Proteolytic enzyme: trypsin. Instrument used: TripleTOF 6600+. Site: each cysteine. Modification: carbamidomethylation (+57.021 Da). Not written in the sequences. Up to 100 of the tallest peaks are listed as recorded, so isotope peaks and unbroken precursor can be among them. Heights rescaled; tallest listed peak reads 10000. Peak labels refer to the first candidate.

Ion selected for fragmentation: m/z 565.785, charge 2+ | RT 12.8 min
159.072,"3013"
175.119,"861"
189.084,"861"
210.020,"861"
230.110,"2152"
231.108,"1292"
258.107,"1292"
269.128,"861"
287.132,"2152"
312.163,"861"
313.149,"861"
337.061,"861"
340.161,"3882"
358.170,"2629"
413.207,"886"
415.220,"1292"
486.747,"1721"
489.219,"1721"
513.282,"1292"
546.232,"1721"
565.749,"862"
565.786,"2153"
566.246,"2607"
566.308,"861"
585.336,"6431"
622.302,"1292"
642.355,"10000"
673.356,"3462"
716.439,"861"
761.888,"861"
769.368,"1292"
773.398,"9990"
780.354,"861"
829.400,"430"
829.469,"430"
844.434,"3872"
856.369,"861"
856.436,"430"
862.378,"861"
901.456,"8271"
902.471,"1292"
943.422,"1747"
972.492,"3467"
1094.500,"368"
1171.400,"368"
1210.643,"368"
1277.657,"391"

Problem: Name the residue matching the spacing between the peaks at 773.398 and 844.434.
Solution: Spacing 71.036 -> alanine (A), residue mass 71.037.

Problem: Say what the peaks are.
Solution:
  175.119 y1
  585.336 y5
  642.355 y6
  773.398 y7
  844.434 y8
  901.456 y9
  972.492 y10
  486.747 y10^2
  230.110 b3
  287.132 b4
  358.170 b5
  489.219 b6
  546.232 b7
  269.128 b4-H2O
  340.161 b5-H2O
  565.786 parent^2

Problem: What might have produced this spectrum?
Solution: SAAGAMGPELAR
Match confidence: firm

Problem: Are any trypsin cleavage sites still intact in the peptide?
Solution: No.

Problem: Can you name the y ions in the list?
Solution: y1, y5, y6, y7, y8, y9 and y10.

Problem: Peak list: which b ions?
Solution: b3, b4, b5, b6 and b7.

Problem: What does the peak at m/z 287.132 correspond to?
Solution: Peak at m/z 287.132, assigned b4: the first 4 residues (SAAG), charge 1+.